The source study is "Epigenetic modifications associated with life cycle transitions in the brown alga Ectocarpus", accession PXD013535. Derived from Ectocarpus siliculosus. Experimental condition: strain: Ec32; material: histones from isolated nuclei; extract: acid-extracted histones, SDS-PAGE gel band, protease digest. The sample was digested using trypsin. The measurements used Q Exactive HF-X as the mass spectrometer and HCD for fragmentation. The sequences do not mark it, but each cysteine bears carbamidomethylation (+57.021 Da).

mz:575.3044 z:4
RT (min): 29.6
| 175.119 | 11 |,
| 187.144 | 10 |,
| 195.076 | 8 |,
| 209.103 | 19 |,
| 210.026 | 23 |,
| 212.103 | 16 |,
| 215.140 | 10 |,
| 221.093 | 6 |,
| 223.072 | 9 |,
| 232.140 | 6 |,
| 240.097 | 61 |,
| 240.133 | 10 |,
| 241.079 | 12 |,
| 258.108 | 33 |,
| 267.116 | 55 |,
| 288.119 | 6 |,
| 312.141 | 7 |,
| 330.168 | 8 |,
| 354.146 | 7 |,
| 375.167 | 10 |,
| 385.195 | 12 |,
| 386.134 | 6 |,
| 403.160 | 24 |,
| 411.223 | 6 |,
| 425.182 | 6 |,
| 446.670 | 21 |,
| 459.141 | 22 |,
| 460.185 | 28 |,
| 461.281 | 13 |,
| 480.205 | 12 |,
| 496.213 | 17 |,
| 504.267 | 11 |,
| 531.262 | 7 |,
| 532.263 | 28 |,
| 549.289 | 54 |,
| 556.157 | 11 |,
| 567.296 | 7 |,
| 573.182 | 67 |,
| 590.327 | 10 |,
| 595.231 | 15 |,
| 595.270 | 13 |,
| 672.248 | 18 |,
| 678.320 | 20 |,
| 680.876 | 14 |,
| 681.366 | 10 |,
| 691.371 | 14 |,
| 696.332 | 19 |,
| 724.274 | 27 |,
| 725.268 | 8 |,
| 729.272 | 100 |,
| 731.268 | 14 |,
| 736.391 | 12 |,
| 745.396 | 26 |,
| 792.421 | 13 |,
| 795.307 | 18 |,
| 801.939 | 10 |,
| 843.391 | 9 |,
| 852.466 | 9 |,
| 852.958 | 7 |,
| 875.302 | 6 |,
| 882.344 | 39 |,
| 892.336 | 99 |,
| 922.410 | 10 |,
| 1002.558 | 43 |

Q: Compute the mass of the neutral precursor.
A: 2297.188 Da [(m/z − 1.00728) × 4].

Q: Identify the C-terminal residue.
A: Lysine (K)

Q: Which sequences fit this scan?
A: AHSEAVTIETEKPITTESARK
How sure: 99%

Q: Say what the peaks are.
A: 461.281 y4 | 590.327 y5 +E | 691.371 y6 +T | 792.421 y7 +T | 1002.558 y9 +PI | 680.876 y12^2+ +TEK | 745.396 y13^2+ +E | 801.939 y14^2+ +I | 852.466 y15^2+ +T | 209.103 b2 +AH | 425.182 b4 +SE | 496.213 b5 +A | 696.332 b7 +VT | 736.391 y13-18^2+ | 678.320 b7-18

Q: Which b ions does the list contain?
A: b2, b4, b5 and b7.

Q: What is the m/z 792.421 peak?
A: The identity of the m/z 792.421 peak is y7: the last 7 residues (TTESARK), charge 1+.